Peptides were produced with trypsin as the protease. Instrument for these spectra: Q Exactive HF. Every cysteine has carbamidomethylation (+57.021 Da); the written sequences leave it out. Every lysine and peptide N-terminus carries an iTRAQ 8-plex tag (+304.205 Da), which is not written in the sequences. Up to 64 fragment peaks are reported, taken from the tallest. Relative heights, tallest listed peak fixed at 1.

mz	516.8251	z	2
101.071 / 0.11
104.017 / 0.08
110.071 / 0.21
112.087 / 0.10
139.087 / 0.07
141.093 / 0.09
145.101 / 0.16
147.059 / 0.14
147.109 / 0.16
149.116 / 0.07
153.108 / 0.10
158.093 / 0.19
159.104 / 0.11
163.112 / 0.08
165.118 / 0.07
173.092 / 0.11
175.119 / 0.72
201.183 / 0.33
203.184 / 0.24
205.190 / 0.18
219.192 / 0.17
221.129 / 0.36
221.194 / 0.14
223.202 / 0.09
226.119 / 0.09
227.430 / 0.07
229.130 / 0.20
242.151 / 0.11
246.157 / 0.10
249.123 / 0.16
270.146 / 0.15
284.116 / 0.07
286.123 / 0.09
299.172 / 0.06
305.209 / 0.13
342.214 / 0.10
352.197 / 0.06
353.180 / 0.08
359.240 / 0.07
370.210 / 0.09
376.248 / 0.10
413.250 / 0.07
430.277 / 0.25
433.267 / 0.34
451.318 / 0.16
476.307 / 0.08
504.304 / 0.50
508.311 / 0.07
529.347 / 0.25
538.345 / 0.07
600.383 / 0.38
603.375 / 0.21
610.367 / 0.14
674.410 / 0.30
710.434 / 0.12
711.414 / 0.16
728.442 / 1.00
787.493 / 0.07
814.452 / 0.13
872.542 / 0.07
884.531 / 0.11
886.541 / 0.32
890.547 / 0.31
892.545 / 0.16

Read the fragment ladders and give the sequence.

The precursor appears at m/z 516.8251 with charge 2+; its neutral mass is 1031.636 Da.

Series: y; read from: C-terminus; start: water plus a proton (19.018):
y1 175.119: +156.101 = R
y2 246.157: +71.038 = A
y3 359.240: +113.083 = L/I
y4 430.277: +71.037 = A
y5 529.347: +99.070 = V
y6 600.383: +71.036 = A
Gap from the last y ion to MH+: 432.26 = Q with the terminal +304.21

b series, read from the N-terminus, beginning at a proton (1.007):
b1 433.267: +432.260 = Q with the terminal +304.21
b2 504.304: +71.037 = A
b3 603.375: +99.071 = V
b4 674.410: +71.035 = A
b5 787.493: +113.083 = L/I
From the final b ion to the whole peptide (MH+ minus water): 227.14 = maybe A + R, or L/I + N, or Q + V; order not shown

Spectrum assigned to QAVALAR (calc. 1031.639 Da). The ladders do not distinguish L from I.

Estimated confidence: 99%
Peak labels: 175.119: y1; 504.304: b2; 600.383: y6; 433.267: b1; 674.410: b4; 529.347: y5; 430.277: y4; 603.375: b3; 229.130: y2-NH3; 158.093: y1-NH3; 101.071: imm(Q); 242.151: int. AVA; 112.087: imm(R-NH3); 342.214: y3-NH3; 246.157: y2; 476.307: a2; 787.493: b5; 359.240: y3; 508.311: precursor-NH3 2+; 413.250: y4-NH3